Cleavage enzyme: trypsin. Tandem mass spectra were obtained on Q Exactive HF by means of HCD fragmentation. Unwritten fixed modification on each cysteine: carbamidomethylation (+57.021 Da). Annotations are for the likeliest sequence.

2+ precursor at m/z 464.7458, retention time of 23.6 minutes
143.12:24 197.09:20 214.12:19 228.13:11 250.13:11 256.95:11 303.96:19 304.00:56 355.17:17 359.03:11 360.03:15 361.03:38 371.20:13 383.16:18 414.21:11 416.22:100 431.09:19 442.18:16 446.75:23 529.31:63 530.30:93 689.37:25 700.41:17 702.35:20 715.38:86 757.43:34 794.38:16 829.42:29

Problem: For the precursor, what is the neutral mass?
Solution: The m/z less the proton mass (1.00728), all multiplied by 2, is 927.477 Da.

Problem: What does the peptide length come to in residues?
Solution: Residues: 9.

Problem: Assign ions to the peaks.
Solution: y4 = 416.22; y7 = 715.38; y5 = 529.31; y8 = 829.42; b2-NH3 = 197.09; b2 = 214.12; b4-NH3 = 383.16

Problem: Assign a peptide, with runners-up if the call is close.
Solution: VNGELPSGR [99%]

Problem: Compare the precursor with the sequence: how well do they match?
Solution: -0.4 ppm, based on a calculated m/z of 464.7460.

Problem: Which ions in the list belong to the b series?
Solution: b2.